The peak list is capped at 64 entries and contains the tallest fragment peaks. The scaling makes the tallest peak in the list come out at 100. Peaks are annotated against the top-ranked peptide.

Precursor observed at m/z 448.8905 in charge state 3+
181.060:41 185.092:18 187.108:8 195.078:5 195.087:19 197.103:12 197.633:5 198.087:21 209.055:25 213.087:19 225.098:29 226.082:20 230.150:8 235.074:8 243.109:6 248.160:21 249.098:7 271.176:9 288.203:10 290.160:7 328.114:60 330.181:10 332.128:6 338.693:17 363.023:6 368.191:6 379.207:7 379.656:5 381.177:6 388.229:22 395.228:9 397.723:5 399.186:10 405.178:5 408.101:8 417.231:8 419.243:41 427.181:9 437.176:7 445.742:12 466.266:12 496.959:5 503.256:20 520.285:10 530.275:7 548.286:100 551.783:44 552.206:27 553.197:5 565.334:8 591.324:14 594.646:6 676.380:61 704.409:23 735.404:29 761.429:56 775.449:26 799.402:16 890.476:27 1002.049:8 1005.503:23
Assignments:
185.09 int PD-CO
213.09 int PD
225.10 b2-H2O
226.08 b2-NH3
243.11 b2
271.18 y2-NH3
288.20 y2
328.11 int PDD
330.18 y5-NH3++
338.69 y5++
368.19 y9+++
388.23 y6++
419.24 y3
427.18 int PDDV
437.18 b4-H2O
445.74 y7++
503.26 y8++
530.28 y4-H2O
548.29 y4
551.78 y9++
552.21 b5-H2O
676.38 y5
775.45 y6
890.48 y7
1005.50 y8
Assignment: QNPDDVKEMLR (99%)
Modifications: none; Calculated mass: 1343.6503 Da; Mass error: -0.5 ppm; Intensity explained: 58%; Bond coverage: 8 of 10; Organism: Chlorobaculum tepidum; Precursor neutral mass: 1343.650 Da; Order taken from the database: Q1-N2, L10-R11
Looks chimeric with: HGLAPTFR (2+), giving b2 195.09, b4 379.21, y4 520.29, y5 591.32, y6 704.41, y7 761.43

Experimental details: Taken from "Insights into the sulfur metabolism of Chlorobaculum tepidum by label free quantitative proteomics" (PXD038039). The origin of the sample is Chlorobaculum tepidum TLS. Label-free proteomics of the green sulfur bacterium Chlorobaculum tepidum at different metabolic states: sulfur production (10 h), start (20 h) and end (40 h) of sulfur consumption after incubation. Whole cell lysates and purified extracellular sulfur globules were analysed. Recorded for this sample: material: whole cell lysate; time: 40 hours post incubation. Cleavage enzyme: trypsin. The data were collected using HCD fragmentation.